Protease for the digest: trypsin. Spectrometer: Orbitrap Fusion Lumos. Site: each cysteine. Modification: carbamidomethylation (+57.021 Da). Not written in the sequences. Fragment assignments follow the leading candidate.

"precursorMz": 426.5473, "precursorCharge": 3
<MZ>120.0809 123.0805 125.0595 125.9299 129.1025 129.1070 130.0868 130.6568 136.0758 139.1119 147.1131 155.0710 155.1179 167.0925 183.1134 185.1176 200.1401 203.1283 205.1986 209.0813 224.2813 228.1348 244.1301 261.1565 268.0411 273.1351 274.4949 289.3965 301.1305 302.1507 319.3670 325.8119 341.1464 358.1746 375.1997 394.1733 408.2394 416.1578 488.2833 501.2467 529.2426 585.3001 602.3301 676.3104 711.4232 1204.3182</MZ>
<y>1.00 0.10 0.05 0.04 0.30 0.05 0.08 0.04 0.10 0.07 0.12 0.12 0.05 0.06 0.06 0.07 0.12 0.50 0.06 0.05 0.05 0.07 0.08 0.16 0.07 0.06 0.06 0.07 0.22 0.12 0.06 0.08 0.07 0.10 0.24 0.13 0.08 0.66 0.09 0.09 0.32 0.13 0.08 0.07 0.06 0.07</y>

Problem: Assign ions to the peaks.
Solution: y1 at 147.1131; y2 at 261.1565; y3 at 375.1997; y4 at 488.2833; y5 at 602.3301; b2 at 301.1305; b3 at 416.1578; b4 at 529.2426; b5 at 676.3104; y1-H2O at 129.1025; y1-NH3 at 130.0868; y2-NH3 at 244.1301; y3-NH3 at 358.1746; y5-NH3 at 585.3001; a2 at 273.1351; a4 at 501.2467; int. NI-CO at 200.1401; int. NI at 228.1348; imm(F) at 120.0809; imm(Y) at 136.0758

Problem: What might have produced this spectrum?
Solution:
#1 YHDIFNINNK	99%

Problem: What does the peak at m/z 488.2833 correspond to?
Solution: m/z 488.2833 is identified as y4, representing the last 4 residues (INNK), charge 1+.

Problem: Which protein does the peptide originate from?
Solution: Cytoadherence linked asexual protein 9 (PBANKA_0836300, A0A509APB1), residues 781 to 790.